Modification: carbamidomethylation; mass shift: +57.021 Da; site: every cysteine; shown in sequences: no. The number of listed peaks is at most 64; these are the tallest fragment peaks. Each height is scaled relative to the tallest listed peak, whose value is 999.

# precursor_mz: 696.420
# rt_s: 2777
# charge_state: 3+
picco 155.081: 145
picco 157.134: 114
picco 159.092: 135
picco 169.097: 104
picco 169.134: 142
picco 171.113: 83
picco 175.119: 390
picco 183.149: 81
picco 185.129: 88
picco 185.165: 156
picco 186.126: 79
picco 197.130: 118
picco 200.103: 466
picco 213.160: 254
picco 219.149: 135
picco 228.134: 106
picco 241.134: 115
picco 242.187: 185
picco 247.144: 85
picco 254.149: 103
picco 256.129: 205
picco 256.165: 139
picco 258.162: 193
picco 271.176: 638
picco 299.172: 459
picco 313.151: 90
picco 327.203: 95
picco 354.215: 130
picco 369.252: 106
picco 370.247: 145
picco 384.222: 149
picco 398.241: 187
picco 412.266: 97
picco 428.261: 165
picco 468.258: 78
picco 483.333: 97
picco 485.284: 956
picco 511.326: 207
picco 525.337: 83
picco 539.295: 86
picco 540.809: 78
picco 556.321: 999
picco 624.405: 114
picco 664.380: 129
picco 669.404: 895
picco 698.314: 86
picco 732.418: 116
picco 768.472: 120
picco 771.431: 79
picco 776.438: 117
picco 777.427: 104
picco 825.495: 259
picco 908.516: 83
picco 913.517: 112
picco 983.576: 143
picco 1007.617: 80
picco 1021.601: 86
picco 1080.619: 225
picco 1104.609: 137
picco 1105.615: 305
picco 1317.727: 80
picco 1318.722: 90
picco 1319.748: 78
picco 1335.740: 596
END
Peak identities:
  175.119 y1+ +R
  186.126 y3++ +PV
  428.261 y4+ +G
  485.284 y5+ +G
  556.321 y6+ +A
  669.404 y7+ +I
  768.472 y8+ +V
  825.495 y9+ +G
  983.576 y11+ +GT
  1080.619 y12+ +P
  540.809 y12++
  1335.740 y15+ +PAS
  732.418 y16++ +K
  200.103 b3+ +AAG
  299.172 b4+ +V
  398.241 b5+ +V
  511.326 b6+ +L
  624.405 b7+ +L
  1007.617 b11+
  354.215 y3-NH3+
  468.258 y5-NH3+
  539.295 y6-NH3+
  1317.727 y15-H2O+
  1318.722 y15-NH3+
  271.176 a4+
  370.247 a5+
  483.333 a6+
  155.081 int PG
  157.134 int IA-CO
  169.097 int PA
  169.134 int PV-CO
  185.129 int IA
  185.165 int VL-CO
  197.130 int PV
  213.160 int VL
  228.134 int AGV
  242.187 int LK
  254.149 int GPV
  256.129 int PAS
  256.165 int GVV
  313.151 int ASPG
  327.203 int AGVV
  369.252 int GVVL
  384.222 int KPAS
Matches:
- AAGVVLLKPASPGTGVIAGGPVR	almost certain
Modified residues: none; Formula: C94H163N27O26; Intensity explained: 81%; Cleavages seen: 16 of 22; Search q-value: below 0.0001; Precursor neutral mass: 2086.238 Da

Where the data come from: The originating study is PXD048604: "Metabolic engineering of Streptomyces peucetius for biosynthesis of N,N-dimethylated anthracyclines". The sample was sourced from Streptomyces peucetius subsp. caesius. Proteins were subjected to digestion with trypsin. The fragmentation method was HCD, and the measurements were made on Q Exactive HF.